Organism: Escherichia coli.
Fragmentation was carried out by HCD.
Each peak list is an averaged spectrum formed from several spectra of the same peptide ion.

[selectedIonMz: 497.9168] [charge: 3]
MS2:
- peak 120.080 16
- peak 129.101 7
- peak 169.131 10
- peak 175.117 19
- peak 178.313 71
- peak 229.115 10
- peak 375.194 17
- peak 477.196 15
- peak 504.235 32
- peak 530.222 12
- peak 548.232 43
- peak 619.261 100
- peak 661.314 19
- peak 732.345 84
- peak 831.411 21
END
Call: M[+15.9949]SEIAIVLDEAER, near certain, 99%
Calculated monoisotopic mass: 1490.7287 Da
Source protein: Biosynthetic arginine decarboxylase (speA, P21170)
Species: Escherichia coli
Residues whose order the peaks leave open: M1-I4, A11-E12
Assigned peaks:
  175.117 y1
  229.115 LD internal
  375.194 y3
  477.196 b4
  504.235 y4
  530.222 b5-H2O
  548.232 b5
  619.261 y5
  661.314 b6
  732.345 y6
  831.411 y7